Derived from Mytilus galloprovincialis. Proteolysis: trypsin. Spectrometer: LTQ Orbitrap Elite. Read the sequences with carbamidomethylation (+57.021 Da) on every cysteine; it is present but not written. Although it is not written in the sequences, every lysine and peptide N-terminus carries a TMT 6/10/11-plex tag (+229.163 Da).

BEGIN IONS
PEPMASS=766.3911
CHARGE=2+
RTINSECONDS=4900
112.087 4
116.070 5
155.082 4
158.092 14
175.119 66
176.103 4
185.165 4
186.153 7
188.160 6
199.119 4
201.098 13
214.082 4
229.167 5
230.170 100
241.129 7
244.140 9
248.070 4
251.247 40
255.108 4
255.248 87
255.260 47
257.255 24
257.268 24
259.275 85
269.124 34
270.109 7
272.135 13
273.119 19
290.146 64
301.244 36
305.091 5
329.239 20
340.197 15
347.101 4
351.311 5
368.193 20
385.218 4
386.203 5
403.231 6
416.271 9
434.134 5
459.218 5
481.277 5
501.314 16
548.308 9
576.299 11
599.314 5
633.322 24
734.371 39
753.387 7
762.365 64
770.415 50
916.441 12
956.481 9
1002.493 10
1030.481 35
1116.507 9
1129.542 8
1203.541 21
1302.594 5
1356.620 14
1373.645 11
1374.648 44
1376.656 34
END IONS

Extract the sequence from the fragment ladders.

The neutral mass of the precursor (m/z 766.3911, 2+) is 1530.768 Da.

y series, C-terminal end first, starting from the mass of water plus a proton (19.018):
y1 175.119: +156.101 = R
y2 290.146: +115.027 = tentatively D
y3 403.231: +113.085 = L/I
y(n) 770.415: +367.184 = a gap, not read here
y(n) 956.481: +186.066 = a gap that could be W, or A + D, or E + G
y(n) 1116.507: +160.026 = C(+57.02)
y(n) 1203.541: +87.034 = S
Interval from the last y ion to the full peptide (MH+): 328.23 = V with the terminal +229.16

Here is the b series, read from the N-terminus and starting from a proton (1.007):
b1 329.239: +328.232 = V with the terminal +229.16
b2 416.271: +87.032 = S
b3 576.299: +160.028 = C(+57.02)
b4 633.322: +57.023 = G
b5 762.365: +129.043 = E
b7 916.441: +154.076 = a gap that could be G + P
b8 1030.481: +114.040 = N
b9 1129.542: +99.061 = V
From the end of the b ladder to the whole peptide (MH+, less water): 384.22 = a gap, not read here

Putting the steps together: VSCGE{154.076}NVL{115.027}R. This is not a full sequence. Leu and Ile weigh the same, so both are written L.

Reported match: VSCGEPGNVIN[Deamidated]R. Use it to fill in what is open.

PG weighs 154.074, for the gap of 154.076.
N[Deamidated] weighs 115.027, for the gap of 115.027.
The whole peptide comes to 1530.766 Da, against 1530.768 measured.

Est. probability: 0.99
Explained peaks: 230.170: cleaved tag; 175.119: y1; 290.146: y2; 762.365: b5; 770.415: y7; 734.371: a5; 301.244: a1; 1030.481: b8; 269.124: internal PGN; 633.322: b4; 1203.541: y11; 329.239: b1; 368.193: internal PGNV; 273.119: y2-NH3; 158.092: y1-NH3; 272.135: y2-H2O; 916.441: b7; 576.299: b3; 1002.493: a8; 956.481: y9; 1116.507: y10; 416.271: b2; 548.308: a3; 1129.542: b9; 753.387: y7-NH3; 403.231: y3; 481.277: internal PGNVI; 434.134: internal SCGE; 305.091: internal SCG; 599.314: y5-NH3; 386.203: y3-NH3; 112.087: imm R-NH3; 385.218: y3-H2O; 347.101: internal CGE